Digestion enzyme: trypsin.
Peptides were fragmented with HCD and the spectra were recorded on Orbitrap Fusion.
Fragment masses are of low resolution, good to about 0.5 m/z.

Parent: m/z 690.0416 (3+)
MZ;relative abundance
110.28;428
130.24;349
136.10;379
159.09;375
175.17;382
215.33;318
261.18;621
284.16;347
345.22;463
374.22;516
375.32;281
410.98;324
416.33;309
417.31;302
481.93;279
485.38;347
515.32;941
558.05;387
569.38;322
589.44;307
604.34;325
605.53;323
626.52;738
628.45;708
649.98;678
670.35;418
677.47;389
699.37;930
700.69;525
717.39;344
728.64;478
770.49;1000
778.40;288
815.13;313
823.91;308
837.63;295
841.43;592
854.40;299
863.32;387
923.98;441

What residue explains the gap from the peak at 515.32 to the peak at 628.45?
Taking the difference yields 113.13, in agreement with leucine or isoleucine (L/I), residue mass 113.08.

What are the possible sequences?
FLIAPGEDPDTAAAALVAGLR
Certainty: firm
Runners-up: none

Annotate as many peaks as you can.
175.17 y(1) | 345.22 y(3) | 416.33 y(4) | 515.32 y(5) | 628.45 y(6) | 699.37 y(7) | 770.49 y(8) | 841.43 y(9) | 261.18 b(2) | 374.22 b(3) | 649.98 b(13)++

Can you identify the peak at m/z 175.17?
That's y(1) at m/z 175.17, in other words the last residue (R), charge 1+.